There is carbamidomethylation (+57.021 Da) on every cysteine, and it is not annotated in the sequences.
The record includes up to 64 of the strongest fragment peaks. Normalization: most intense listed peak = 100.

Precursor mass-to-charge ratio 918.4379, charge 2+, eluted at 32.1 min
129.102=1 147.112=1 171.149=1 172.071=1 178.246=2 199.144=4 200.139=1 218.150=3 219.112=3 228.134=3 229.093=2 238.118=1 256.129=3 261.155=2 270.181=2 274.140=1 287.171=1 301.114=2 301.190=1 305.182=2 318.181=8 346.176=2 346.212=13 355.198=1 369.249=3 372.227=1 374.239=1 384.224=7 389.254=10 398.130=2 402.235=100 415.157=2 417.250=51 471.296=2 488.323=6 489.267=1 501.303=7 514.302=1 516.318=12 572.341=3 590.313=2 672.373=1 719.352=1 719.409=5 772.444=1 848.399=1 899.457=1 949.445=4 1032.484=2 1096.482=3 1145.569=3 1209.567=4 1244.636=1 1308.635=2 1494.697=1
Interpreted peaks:
y1 +K: 147.112
y2 +N: 261.155
y3 +L: 374.239
y4 +D: 489.267
y5 +T: 590.313
y6 +E: 719.352
y7 +E: 848.399
y8 +T: 949.445
y9 +M[+15.9949]: 1096.482
y10 +L: 1209.567
y11 +V: 1308.635
y13 +GE: 1494.697
b2 +IN: 228.134
y1-H2O: 129.102
y9-CH4SO: 1032.484
y10-CH4SO: 1145.569
y11-CH4SO: 1244.636
a2: 200.139
Suggested sequence: INNGEVLM[+15.9949]TEETDLNK [fairly high]
Share of listed intensity explained: 12%
Measured neutral mass: 1834.861 Da
Order not shown by the fragments: I1-N2, G4-E5

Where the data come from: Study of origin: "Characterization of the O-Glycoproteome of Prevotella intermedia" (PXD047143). The analysed material came from Prevotella intermedia ATCC 25611 = DSM 20706. Sample details: strain: ATCC 25611. Digestion enzyme: trypsin. Instrument = Orbitrap Fusion Lumos.